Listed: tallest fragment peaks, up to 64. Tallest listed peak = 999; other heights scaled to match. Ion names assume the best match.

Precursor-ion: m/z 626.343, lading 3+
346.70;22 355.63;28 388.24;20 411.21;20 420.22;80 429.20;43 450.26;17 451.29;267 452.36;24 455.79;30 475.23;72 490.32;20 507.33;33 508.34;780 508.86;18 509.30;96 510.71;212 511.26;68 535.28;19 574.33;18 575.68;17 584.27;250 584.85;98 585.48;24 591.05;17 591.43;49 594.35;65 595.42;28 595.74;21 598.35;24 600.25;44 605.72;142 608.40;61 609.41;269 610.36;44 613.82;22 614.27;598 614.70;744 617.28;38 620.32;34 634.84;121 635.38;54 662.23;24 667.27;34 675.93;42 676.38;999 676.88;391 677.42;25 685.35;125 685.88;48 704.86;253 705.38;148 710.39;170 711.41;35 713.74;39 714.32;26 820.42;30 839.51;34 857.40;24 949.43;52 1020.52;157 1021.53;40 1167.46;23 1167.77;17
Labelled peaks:
y1	451.29
y2	508.34
y3	609.41
y4	710.39
y5	857.40
y5^2	429.20
b2	535.28
b4	705.38
b5	820.42
b6	949.43
b6^2	475.23
b7	1020.52
b7^2	510.71
b8^2	584.27
b9^2	634.84
b10^2	685.35
y3-H2O	591.43
y5-H2O	839.51
y6-H2O^2	455.79
b10-H2O^2	676.38
b11-H2O^2	704.86
a2	507.33
y1 M+1	452.36
y3 M+1	610.36
y4 M+1	711.41
b7 M+1	1021.53
What it could be:
1) (tmtpro)-TEIGDEAFTTGK(tmtpro) | 99%
PTMs: a TMTpro tag on the N-terminus and a TMTpro tag on K12; Calculated monoisotopic mass: 1876.0075 Da; Matched intensity: 58%; Bonds covered: 9 of 11; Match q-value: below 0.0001; From protein: Malate synthase (KY5_6603c, A0A291QIT9); Residues: 498-509; Taxon: Streptomyces formicae; Order not fixed by the main ion series: T1-E2, I3-G4

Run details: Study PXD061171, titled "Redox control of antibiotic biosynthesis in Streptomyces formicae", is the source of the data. The specimen is from Streptomyces formicae. Digestion was done with trypsin. Fragment spectra were generated by CID and measured on Orbitrap Eclipse. Fragment tolerance: 0.5 m/z.